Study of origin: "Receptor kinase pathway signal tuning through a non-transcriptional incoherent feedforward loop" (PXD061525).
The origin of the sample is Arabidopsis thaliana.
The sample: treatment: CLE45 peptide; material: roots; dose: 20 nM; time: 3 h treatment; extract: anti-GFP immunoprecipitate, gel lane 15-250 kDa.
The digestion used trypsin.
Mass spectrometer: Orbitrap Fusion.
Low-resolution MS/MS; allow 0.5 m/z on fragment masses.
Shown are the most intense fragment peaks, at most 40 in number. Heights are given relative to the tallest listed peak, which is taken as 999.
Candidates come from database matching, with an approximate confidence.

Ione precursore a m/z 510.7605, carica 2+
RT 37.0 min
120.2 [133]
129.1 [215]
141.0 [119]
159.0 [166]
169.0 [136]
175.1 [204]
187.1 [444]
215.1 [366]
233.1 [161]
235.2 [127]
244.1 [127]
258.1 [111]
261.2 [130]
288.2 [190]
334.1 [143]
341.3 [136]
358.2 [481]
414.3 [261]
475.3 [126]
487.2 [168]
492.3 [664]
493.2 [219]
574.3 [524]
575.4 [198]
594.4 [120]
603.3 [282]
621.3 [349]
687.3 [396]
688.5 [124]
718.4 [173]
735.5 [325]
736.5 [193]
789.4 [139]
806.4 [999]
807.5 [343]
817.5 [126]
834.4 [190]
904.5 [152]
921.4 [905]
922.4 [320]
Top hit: VDANEGFLR [0.99]
Mods: none | Molecular formula: C44H69N13O15 | Monoisotopic mass: 1019.5036 Da | Bond coverage: 7 of 8 | Order not fixed by the main ion series: G6-F7
Annotation:
175.1: y1
187.1: a2
215.1: b2
258.1: a3
288.2: y2
475.3: y4-NH3
492.3: y4
493.2: y4 M+1
603.3: y5-H2O
621.3: y5
718.4: y6-NH3
735.5: y6
736.5: y6 M+1
789.4: y7-NH3
806.4: y7
807.5: y7 M+1
921.4: y8
922.4: y8 M+1